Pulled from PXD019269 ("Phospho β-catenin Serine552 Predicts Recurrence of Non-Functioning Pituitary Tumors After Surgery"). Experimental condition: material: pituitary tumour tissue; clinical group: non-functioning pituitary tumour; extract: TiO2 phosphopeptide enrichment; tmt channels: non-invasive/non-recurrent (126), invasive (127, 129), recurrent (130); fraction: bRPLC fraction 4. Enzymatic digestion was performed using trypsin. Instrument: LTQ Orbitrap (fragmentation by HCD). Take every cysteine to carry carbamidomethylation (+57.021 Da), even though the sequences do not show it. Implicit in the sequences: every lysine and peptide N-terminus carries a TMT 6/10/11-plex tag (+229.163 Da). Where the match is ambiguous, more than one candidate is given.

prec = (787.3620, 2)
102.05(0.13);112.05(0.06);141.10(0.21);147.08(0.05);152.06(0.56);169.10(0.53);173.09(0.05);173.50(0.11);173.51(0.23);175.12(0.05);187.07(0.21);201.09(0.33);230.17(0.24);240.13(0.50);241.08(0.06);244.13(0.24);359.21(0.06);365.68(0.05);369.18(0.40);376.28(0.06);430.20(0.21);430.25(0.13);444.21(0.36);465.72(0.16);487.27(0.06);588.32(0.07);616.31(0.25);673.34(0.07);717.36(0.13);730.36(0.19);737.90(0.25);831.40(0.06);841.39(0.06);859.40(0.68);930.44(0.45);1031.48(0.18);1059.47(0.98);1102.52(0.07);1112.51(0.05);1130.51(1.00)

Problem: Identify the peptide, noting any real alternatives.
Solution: EAGEGGEAEAPAAEG
Confidence: 0.99
Also possible: nothing close

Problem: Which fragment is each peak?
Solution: [(102.05, "E immonium"), (141.10, "internal AP-CO"), (169.10, "internal AP"), (173.09, "internal EA-CO"), (187.07, "y2-H2O"), (201.09, "internal EA"), (230.17, "tag ion"), (240.13, "internal APA"), (359.21, "b1"), (369.18, "internal AEAP"), (430.25, "b2"), (444.21, "y5"), (487.27, "b3"), (588.32, "a4"), (616.31, "b4"), (673.34, "b5"), (730.36, "b6"), (831.40, "a7"), (841.39, "b7-H2O"), (859.40, "b7"), (930.44, "b8"), (1031.48, "a9"), (1059.47, "b9"), (1102.52, "a10"), (1112.51, "b10-H2O"), (1130.51, "b10")]

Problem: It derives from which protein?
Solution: Myristoylated alanine-rich C-kinase substrate (MARCKS, P29966), residues 177 to 191.